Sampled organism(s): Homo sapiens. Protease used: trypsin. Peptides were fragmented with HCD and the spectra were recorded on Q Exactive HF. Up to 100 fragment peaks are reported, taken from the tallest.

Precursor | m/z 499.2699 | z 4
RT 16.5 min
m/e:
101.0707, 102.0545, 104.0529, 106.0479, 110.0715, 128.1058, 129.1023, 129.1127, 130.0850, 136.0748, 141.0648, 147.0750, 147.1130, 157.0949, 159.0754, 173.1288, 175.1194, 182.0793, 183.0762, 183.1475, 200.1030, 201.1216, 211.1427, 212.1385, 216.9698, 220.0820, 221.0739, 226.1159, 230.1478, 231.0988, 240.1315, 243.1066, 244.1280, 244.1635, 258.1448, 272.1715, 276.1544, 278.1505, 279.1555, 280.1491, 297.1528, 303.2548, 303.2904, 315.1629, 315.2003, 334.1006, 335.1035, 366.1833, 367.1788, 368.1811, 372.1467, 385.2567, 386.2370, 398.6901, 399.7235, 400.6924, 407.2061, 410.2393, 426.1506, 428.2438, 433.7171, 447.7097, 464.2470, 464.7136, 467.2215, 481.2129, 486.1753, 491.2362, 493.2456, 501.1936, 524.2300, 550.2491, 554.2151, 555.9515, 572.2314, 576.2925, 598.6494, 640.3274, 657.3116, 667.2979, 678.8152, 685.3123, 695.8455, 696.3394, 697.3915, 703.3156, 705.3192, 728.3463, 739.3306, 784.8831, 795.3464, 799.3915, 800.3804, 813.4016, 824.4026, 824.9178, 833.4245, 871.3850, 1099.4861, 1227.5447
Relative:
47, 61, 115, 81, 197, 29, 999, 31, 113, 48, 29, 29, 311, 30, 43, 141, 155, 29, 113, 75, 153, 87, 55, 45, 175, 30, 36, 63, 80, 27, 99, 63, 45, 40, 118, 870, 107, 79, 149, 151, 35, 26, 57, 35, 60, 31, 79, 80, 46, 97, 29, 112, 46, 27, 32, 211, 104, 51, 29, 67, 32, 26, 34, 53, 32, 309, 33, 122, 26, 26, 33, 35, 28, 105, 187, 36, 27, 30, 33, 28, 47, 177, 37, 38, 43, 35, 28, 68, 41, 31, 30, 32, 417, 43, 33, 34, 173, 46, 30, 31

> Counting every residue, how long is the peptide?
17 amino acid residues.

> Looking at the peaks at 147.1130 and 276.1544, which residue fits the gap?
A difference of 129.0414 is observed; it matches glutamate (E), residue mass 129.0426.

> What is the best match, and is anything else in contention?
VTKPIVEKHEQEGKDEK [99%]

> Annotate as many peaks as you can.
147.1130: y1
276.1544: y2
576.2925: y5
1099.4861: y9
550.2491: y9(2+)
367.1788: y9(3+)
678.8152: y11(2+)
728.3463: y12(2+)
784.8831: y13(2+)
833.4245: y14(2+)
555.9515: y14(3+)
598.6494: y15(3+)
201.1216: b2
129.1023: y1-18
130.0850: y1-17
258.1448: y2-18
824.4026: y14-18(2+)
824.9178: y14-17(2+)
173.1288: a2
101.0707: imm. Q
102.0545: imm. E
110.0715: imm. H

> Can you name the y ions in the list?
y1, y2, y5, y9, y11, y12, y13, y14 and y15.

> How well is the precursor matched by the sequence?
The calculated value is m/z 499.2693, and the resulting error is +1.2 ppm.

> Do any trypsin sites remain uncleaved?
Missed cleavages: 2; C-terminal to K8 and K14.